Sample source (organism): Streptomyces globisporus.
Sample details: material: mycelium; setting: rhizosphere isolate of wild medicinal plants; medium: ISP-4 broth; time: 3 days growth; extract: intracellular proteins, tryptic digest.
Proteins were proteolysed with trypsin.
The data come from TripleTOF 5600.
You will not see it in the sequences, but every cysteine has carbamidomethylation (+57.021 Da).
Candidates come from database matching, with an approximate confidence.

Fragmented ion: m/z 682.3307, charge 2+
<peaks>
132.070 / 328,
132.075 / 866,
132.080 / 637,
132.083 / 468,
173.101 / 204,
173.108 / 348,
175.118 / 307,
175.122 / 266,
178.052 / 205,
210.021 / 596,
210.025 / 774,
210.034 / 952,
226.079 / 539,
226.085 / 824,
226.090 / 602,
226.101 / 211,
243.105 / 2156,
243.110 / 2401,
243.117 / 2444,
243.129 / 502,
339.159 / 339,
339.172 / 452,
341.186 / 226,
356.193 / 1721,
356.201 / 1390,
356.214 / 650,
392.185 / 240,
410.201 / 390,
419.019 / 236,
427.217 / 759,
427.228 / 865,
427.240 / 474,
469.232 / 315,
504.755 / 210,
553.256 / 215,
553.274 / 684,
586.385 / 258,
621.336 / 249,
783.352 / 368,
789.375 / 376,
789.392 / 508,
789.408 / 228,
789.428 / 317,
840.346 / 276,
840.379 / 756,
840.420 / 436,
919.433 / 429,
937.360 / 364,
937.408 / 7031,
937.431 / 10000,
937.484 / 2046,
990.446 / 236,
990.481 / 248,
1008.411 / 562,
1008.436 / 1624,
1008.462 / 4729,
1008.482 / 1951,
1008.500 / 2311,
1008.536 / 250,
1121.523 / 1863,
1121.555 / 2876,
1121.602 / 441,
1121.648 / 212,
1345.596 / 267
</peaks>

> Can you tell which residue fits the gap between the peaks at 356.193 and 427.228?
The peaks are 71.035 apart, matching alanine (A) with residue mass 71.037.

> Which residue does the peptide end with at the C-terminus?
Arginine, symbol R.

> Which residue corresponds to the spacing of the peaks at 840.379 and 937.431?
Gap 97.052: proline (P), residue mass 97.053.

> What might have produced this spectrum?
NQIAPGTEGGYTR (0.99)

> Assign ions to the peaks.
[(175.12, "y1"), (553.27, "y5"), (783.35, "y7"), (392.19, "y7++"), (840.38, "y8"), (937.43, "y9"), (1008.48, "y10"), (1121.56, "y11"), (243.11, "b2"), (356.19, "b3"), (427.23, "b4"), (919.43, "y9-H2O"), (990.48, "y10-H2O"), (226.09, "b2-NH3"), (339.17, "b3-NH3"), (410.20, "b4-NH3")]

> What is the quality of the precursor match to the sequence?
The mass error is -4.4 ppm, as the calculated m/z is 682.3337.

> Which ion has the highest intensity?
Assignment for m/z 937.431: y9, i.e. the last 9 residues (PGTEGGYTR), charge 1+.